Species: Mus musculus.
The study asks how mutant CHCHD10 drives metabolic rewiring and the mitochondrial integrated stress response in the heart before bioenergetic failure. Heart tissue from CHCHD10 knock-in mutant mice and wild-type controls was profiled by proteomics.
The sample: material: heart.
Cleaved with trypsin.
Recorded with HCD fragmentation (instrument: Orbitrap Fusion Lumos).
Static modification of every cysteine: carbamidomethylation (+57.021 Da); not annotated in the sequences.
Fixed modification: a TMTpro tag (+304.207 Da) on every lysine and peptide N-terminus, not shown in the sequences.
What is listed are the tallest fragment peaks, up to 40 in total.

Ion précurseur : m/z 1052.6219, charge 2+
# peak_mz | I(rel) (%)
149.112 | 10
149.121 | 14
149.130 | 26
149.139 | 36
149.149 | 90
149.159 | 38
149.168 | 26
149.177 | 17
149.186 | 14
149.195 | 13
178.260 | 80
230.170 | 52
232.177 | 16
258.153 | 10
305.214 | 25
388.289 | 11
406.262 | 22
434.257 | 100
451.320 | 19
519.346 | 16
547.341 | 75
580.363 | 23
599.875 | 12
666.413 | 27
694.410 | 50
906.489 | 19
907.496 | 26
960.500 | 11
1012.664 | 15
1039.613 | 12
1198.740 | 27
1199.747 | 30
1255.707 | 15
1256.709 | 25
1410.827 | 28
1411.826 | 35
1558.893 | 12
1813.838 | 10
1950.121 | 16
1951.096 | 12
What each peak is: y1 at 451.32 | y2 at 580.36 | y3 at 1012.66 | y4 at 1198.74 | y4(2+) at 599.88 | y6 at 1410.83 | b1 at 434.26 | b2 at 547.34 | b3 at 694.41 | b5 at 906.49 | a1 at 406.26 | a2 at 519.35 | a3 at 666.41 | whole tag at 305.21 | y4 13C at 1199.75 | y6 13C at 1411.83
Leading candidate: ELFPDWKEK [confident, 99%]
Elemental formula: C81[13C]21H157N15[15N]6O25
Error: +5.1 ppm
Explained intensity: 47%
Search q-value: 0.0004
Species: Mus musculus